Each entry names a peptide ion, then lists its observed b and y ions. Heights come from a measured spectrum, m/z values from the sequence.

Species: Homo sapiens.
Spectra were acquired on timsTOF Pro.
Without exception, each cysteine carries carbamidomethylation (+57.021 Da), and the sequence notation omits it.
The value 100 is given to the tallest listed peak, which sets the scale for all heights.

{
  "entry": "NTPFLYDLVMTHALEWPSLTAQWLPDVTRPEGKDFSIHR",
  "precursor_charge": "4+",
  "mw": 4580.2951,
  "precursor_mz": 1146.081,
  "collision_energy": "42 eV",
  "ms2": [[659.362,68,"y5"],[736.366,9,"b6"],[873.432,67,"b15++"],[877.453,58,"y15++"],[1027.034,100,"y17++"],[1063.546,74,"b9"],[1091.064,75,"y18++"],[1177.106,27,"y20++"],[1358.167,59,"b23++"],[1414.709,44,"b24++"]]
}

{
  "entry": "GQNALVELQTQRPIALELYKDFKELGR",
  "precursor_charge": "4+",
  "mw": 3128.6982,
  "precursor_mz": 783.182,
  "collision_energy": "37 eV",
  "ms2": [[300.130,51,"b3"],[345.224,63,"y3"],[474.267,75,"y4"],[484.251,92,"b5"],[496.780,100,"y8++"],[578.311,76,"y9++"],[583.320,22,"b6"],[634.854,53,"y10++"],[699.375,69,"y11++"],[712.362,19,"b7"],[749.430,56,"y6"],[774.928,95,"b14++"],[864.457,41,"y7"],[992.552,73,"y8"],[1089.108,50,"y18++"],[1155.616,92,"y9"],[1274.200,86,"y21++"]]
}

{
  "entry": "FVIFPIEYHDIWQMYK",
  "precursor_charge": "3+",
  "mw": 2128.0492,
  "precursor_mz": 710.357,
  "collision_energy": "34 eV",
  "ms2": [[247.144,52,"b2"],[310.176,66,"y2"],[360.228,91,"b3"],[441.217,50,"y3"],[569.275,79,"y4"],[642.298,83,"y9++"],[706.819,43,"y10++"],[755.354,100,"y5"],[763.361,82,"y11++"],[811.887,95,"y12++"],[868.439,71,"y6"],[885.421,62,"y13++"],[941.963,93,"y14++"],[983.466,53,"y7"],[991.498,51,"y15++"],[1120.524,23,"y8"],[1283.588,40,"y9"]]
}

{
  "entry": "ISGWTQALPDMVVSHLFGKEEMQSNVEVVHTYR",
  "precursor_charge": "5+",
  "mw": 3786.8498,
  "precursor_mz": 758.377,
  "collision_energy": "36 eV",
  "ms2": [[439.230,45,"y3"],[545.272,18,"b5"],[576.289,76,"y4"],[602.309,100,"y10++"],[675.357,48,"y5"],[744.367,82,"b7"],[860.902,97,"y14++"],[903.468,56,"y7"],[953.460,80,"y16++"],[1083.536,62,"y18++"],[1116.580,48,"y9"],[1200.572,46,"b11"],[1203.612,26,"y10"]]
}

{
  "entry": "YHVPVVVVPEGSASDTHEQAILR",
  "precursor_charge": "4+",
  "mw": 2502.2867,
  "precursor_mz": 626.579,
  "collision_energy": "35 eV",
  "ms2": [[288.203,31,"y2"],[301.130,62,"b2"],[400.198,41,"b3"],[497.251,59,"b4"],[585.299,47,"y10++"],[596.319,43,"b5"],[600.383,72,"y5"],[620.818,55,"y11++"],[664.334,52,"y12++"],[692.844,53,"y13++"],[695.388,26,"b6"],[729.425,61,"y6"],[757.366,44,"y14++"],[794.456,100,"b7"],[805.892,67,"y15++"],[866.484,22,"y7"],[967.532,25,"y8"],[1052.555,29,"y20++"],[1082.559,6,"y9"],[1169.591,29,"y10"],[1170.619,21,"y22++"]]
}

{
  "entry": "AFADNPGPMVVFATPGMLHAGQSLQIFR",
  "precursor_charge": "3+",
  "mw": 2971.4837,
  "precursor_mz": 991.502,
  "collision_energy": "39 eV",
  "ms2": [[290.150,34,"b3"],[405.177,59,"b4"],[435.271,76,"y3"],[519.220,62,"b5"],[635.357,6,"y11++"],[673.294,25,"b7"],[828.438,55,"y15++"],[863.956,100,"y16++"],[901.387,19,"b9"],[937.491,49,"y17++"],[987.025,68,"y18++"],[1000.456,39,"b10"],[1036.559,34,"y19++"],[1150.606,76,"y21++"],[1156.622,15,"y10"],[1179.116,76,"y22++"],[1227.643,66,"y23++"],[1342.178,53,"y25++"]]
}

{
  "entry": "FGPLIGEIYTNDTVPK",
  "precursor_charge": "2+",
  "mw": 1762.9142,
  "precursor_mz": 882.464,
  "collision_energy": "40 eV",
  "ms2": [[302.150,66,"b3"],[415.234,61,"b4"],[444.282,100,"y4"],[528.318,56,"b5"],[673.352,63,"y6"],[714.382,64,"b7"],[774.399,51,"y7"],[827.466,76,"b8"],[937.463,77,"y8"],[1050.547,49,"y9"],[1091.577,63,"b10"],[1179.589,64,"y10"],[1205.620,65,"b11"],[1236.611,33,"y11"],[1349.695,41,"y12"],[1421.695,17,"b13"]]
}

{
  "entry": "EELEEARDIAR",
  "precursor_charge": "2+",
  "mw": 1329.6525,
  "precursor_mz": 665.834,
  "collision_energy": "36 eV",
  "ms2": [[246.156,100,"y2"],[359.240,16,"y3"],[372.177,54,"b3"],[474.267,58,"y4"],[972.427,30,"b8"],[1072.575,46,"y9"],[1156.548,54,"b10"]]
}

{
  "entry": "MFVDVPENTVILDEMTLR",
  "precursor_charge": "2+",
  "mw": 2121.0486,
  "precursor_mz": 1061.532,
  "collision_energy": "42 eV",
  "ms2": [[279.116,61,"b2"],[378.185,48,"b3"],[493.212,100,"b4"],[520.291,46,"y4"],[592.280,79,"b5"],[764.361,69,"y6"],[818.375,64,"b7"],[877.445,27,"y7"],[990.529,37,"y8"],[1304.688,17,"y11"],[1433.730,29,"y12"],[1473.729,60,"b13"],[1530.783,54,"y13"]]
}

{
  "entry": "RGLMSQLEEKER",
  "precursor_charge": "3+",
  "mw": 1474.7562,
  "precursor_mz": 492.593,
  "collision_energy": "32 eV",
  "ms2": [[432.257,96,"y3"],[458.239,47,"b8++"],[458.254,72,"b4"],[545.286,51,"b5"],[561.299,38,"y4"],[660.335,24,"y11++"],[673.345,100,"b6"],[690.342,81,"y5"],[786.429,50,"b7"],[803.426,52,"y6"],[915.472,52,"b8"],[931.484,20,"y7"],[1018.516,8,"y8"]]
}